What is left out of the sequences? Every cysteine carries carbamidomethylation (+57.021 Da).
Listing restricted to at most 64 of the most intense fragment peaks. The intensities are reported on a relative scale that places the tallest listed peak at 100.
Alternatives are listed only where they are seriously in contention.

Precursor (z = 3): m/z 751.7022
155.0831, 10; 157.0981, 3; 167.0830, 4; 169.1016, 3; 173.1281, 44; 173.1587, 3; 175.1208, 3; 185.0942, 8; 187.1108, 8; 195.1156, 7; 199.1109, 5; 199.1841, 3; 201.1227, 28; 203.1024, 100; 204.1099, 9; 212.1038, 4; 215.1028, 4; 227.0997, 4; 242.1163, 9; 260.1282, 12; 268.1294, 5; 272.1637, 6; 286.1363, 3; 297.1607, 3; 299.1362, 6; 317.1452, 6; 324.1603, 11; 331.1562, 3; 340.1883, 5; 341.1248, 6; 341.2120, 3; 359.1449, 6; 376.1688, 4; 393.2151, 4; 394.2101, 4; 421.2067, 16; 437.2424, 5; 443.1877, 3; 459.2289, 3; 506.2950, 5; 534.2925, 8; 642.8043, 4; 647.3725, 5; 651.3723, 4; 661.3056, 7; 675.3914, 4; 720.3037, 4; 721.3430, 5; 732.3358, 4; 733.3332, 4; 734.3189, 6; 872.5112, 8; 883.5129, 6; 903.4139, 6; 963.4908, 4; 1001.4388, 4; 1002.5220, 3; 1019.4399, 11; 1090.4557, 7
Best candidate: TVAPSTCSKPTCPPPELLGGPS, probability 0.60; or none of these, probability 0.40
Fragment ions: internal GP (155.0831), a2 (173.1281), y2-H2O (185.0942), b2 (201.1227), y2 (203.1024), internal GGP (212.1038), y3-H2O (242.1163), y3 (260.1282), b3 (272.1637), y4-H2O (299.1362), y4 (317.1452), internal PEL (340.1883), internal PPPE (421.2067), internal PPEL (437.2424), internal PPPEL (534.2925), internal PPPELL (647.3725)

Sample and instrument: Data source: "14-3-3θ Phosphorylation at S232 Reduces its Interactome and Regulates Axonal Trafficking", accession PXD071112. Species: Mus musculus. Conditions of this sample: material: cerebral cortex; genotype: 14-3-3θ S232D knock-in; sex: male; time: 3 months of age; extract: anti-14-3-3θ immunoprecipitation. The enzyme used for digestion was trypsin. Instrument: LTQ Orbitrap Velos, HCD.